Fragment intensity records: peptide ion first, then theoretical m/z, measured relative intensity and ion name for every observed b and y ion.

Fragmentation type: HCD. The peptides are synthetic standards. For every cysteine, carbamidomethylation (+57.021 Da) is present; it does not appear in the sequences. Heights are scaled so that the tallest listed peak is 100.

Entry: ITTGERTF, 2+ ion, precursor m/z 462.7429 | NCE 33
166.086 8 y1
215.139 15 b2
406.201 2 y7²⁺
423.235 6 y3
552.278 5 y4
609.299 35 y5
710.347 100 y6
811.394 63 y7

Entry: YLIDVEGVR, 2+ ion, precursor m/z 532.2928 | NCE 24
175.119 2 y1
277.155 71 b2
331.209 7 y3
390.239 6 b3
394.219 9 y7²⁺
450.761 3 y8²⁺
460.251 13 y4
505.266 4 b4
559.320 14 y5
604.334 2 b5
674.347 49 y6
787.431 100 y7
900.515 7 y8

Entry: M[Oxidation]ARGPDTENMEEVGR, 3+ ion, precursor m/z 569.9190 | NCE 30
175.119 9 y1
232.140 25 y2
295.151 2 y5²⁺
322.645 10 b6²⁺
331.209 35 y3
360.671 4 y6²⁺
373.169 12 b7²⁺
375.181 2 b3
417.692 2 y7²⁺
432.202 2 b4
437.690 14 b8²⁺
460.251 74 y4
494.711 21 b9²⁺
560.232 9 b10²⁺
589.294 100 y5
644.282 38 b6
720.334 43 y6
745.330 33 b7
834.377 51 y7
874.372 35 b8
963.420 5 y8
988.415 29 b9
1119.456 2 b10

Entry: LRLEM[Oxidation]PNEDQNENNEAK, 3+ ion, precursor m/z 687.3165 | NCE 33
147.113 9 y1
218.150 14 y2
256.663 1 b4²⁺
270.192 7 b2
330.181 13 b5²⁺
347.193 4 y3
383.277 3 b3
435.729 5 b7²⁺
461.235 8 y4
500.250 11 b8²⁺
512.319 35 b4
557.763 3 b9²⁺
575.278 18 y5
621.793 2 b10²⁺
659.354 100 b5
678.814 2 b11²⁺
701.297 7 y12²⁺
704.321 18 y6
743.336 2 b12²⁺
800.357 2 b13²⁺
818.364 27 y7
870.450 10 b7
946.422 9 y8
999.493 6 b8
1061.449 14 y9
1114.520 6 b9
1190.492 6 y10
1242.578 2 b10
1304.535 1 y11
1401.588 1 y12

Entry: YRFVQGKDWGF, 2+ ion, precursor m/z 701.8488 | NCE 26
166.086 29 y1
223.108 10 y2
320.172 16 b2
409.187 25 y3
440.245 4 b7²⁺
467.240 6 b3
497.759 42 b8²⁺
524.214 7 y4
566.309 35 b4
590.799 100 b9²⁺
619.309 54 b10²⁺
620.317 5 y10²⁺
652.309 8 y5
694.367 70 b5
709.330 29 y6
751.389 16 b6
837.389 9 y7
879.484 62 b7
994.510 75 b8
1083.526 15 y9
1180.590 5 b9

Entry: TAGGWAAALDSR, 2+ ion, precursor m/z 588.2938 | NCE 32
173.092 29 b2
175.119 4 y1
230.114 7 b3
262.151 54 y2
287.135 10 b4
377.178 9 y3
473.214 7 b5
490.262 11 y4
544.251 6 b6
561.299 34 y5
632.336 70 y6
686.326 2 b8
703.373 100 y7
889.453 27 y8
946.474 19 y9
1003.496 80 y10
1074.533 4 y11

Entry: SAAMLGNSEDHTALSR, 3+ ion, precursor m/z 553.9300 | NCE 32
159.076 56 b2
175.119 8 y1
230.114 64 b3
262.151 10 y2
342.693 4 y6²⁺
361.154 10 b4
375.235 7 y3
400.206 4 y7²⁺
446.272 13 y4
464.728 3 y8²⁺
474.238 3 b5
508.244 16 y9²⁺
547.320 16 y5
565.265 16 y10²⁺
593.776 100 y11²⁺
650.318 79 y12²⁺
684.379 15 y6
715.838 20 y13²⁺
743.336 3 b15²⁺
751.357 17 y14²⁺
799.406 11 y7
928.448 7 y8
1015.480 8 y9
1129.523 2 y10
1186.545 8 y11
1299.629 2 y12

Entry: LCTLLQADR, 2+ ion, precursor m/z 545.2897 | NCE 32
175.119 14 y1
274.122 26 b2
290.146 3 y2
301.666 2 y5²⁺
361.183 13 y3
375.170 14 b3
488.254 3 b4
488.748 4 y8²⁺
489.242 34 y4
602.326 46 y5
715.410 35 y6
816.457 100 y7
976.488 16 y8

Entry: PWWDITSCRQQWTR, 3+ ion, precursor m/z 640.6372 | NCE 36
175.119 22 y1
276.167 2 y2
284.139 29 b2
437.736 1 y6²⁺
561.267 5 y8²⁺
585.246 2 b4
590.305 6 y4
611.791 12 y9²⁺
668.333 63 y10²⁺
718.363 7 y5
725.846 42 y11²⁺
818.886 100 y12²⁺
911.926 50 y13²⁺

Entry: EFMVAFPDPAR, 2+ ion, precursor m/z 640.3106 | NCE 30
175.119 5 y1
277.118 51 b2
278.148 2 y5²⁺
343.209 72 y3
351.682 2 y6²⁺
408.159 27 b3
458.236 3 y4
507.227 4 b4
555.289 69 y5
578.264 5 b5
702.357 56 y6
773.394 100 y7
872.462 38 y8
1003.503 23 y9

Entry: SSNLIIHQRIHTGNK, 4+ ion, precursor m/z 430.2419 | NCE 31
131.081 2 y2²⁺
147.113 17 y1
175.071 24 b2
261.156 5 y2
289.114 4 b3
318.177 10 y3
364.200 12 y9³⁺
401.895 18 y10³⁺
413.238 3 y7²⁺
419.225 19 y4
433.914 3 b11³⁺
439.590 14 y11³⁺
477.267 34 y8²⁺
515.299 10 y13³⁺
544.309 7 y14³⁺
545.797 86 y9²⁺
556.284 8 y5
602.339 100 y10²⁺
650.368 19 b11²⁺
658.881 73 y11²⁺
669.368 3 y6
715.423 20 y12²⁺
825.469 5 y7
953.528 8 y8
1090.586 4 y9

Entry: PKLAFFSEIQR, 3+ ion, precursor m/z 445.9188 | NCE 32
175.119 26 y1
208.634 2 y3²⁺
226.155 12 b2
279.176 2 b5²⁺
303.178 30 y2
339.239 2 b3
410.276 4 b4
416.262 66 y3
545.304 48 y4
557.345 17 b5
632.336 100 y5
704.413 4 b6
779.405 11 y6
791.445 2 b7
920.488 2 b8